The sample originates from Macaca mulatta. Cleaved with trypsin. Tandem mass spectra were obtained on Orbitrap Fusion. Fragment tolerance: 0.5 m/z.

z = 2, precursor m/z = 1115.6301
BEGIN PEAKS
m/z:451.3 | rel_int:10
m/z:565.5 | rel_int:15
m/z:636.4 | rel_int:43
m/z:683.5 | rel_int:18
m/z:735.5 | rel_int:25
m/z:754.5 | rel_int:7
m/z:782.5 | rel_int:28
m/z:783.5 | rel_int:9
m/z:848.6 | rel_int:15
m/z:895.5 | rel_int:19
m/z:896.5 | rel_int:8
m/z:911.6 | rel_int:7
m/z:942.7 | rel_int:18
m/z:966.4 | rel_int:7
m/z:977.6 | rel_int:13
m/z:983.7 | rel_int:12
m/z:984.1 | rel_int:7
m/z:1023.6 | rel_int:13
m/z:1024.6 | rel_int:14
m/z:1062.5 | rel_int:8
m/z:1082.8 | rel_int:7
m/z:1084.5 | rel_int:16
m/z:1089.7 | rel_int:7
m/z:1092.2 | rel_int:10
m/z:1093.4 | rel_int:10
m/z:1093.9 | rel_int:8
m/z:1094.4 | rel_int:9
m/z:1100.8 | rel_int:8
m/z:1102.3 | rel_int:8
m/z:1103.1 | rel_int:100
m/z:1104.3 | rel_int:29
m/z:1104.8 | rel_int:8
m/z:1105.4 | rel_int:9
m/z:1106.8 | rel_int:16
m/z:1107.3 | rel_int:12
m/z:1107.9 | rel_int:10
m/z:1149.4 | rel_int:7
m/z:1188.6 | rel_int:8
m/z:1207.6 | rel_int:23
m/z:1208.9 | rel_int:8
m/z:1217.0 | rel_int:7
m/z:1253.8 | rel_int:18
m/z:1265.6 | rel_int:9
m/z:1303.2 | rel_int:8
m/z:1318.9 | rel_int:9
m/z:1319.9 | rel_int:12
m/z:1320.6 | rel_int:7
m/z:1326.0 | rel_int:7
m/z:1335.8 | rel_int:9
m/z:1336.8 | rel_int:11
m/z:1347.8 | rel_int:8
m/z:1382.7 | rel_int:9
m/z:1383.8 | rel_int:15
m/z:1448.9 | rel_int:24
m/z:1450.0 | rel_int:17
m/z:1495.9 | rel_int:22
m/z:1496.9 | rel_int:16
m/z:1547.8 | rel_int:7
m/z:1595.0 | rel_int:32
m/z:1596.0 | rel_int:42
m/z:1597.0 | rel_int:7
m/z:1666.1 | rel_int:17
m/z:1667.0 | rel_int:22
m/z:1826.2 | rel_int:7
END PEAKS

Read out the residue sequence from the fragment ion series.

For precursor m/z 1115.6301 and charge 2+: neutral mass 2229.246 Da.

In the y series, reading runs from the C-terminus and begins at water plus a proton (19.018):
y1 451.3: +432.3 = K(+304.21)
y2 565.5: +114.2 = N
y3 636.4: +70.9 = A
y4 735.5: +99.1 = V
y5 848.6: +113.1 = L/I
y6 977.6: +129.0 = E
y8 1207.6: +230.0 = possibly D + D, or E + T, or M + V
y9 1335.8: +128.2 = Q
y10 1448.9: +113.1 = L/I
y11 1547.8: +98.9 = V
MH+ exceeds the last y ion by 682.5, corresponding to an unassigned stretch

The b-ion series, read from the N-terminus, with a start of 1.007 (one proton):
b? 683.5: +682.5 = an unassigned stretch
b? 782.5: +99.0 = V
b? 895.5: +113.0 = L/I
b? 1023.6: +128.1 = Q
b? 1253.8: +230.2 = possibly D + D, or E + T, or M + V
b? 1382.7: +128.9 = E
b? 1495.9: +113.2 = L/I
b? 1595.0: +99.1 = V
b? 1666.1: +71.1 = A
From the final b ion to the whole peptide (MH+ minus water): 546.1 = possibly K(+304.21) + N

These steps get as far as [gap 682.5]VLQ[gap 230.2]ELVANK[TMTpro], leaving the gaps open. Any L could be I.

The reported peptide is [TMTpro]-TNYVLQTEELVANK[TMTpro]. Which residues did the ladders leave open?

[TMTpro]-TNY accounts for the 682.5 gap (calc. 682.361).
TE accounts for the 230.2 gap (calc. 230.090).
Its calculated mass is 2229.250 Da, and the precursor gives 2229.246.

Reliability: confident, 99%
What each peak is: 451.3 is y1; 565.5 is y2; 636.4 is y3; 735.5 is y4; 848.6 is y5; 977.6 is y6; 1207.6 is y8; 1335.8 is y9; 1448.9 is y10; 1547.8 is y11; 683.5 is b3; 782.5 is b4; 895.5 is b5; 1023.6 is b6; 1253.8 is b8; 1382.7 is b9; 1495.9 is b10; 1595.0 is b11; 1666.1 is b12; 1089.7 is y7-NH3; 1318.9 is y9-NH3; 754.5 is a4; 783.5 is b4 isotope; 896.5 is b5 isotope; 1450.0 is y10 isotope; 1496.9 is b10 isotope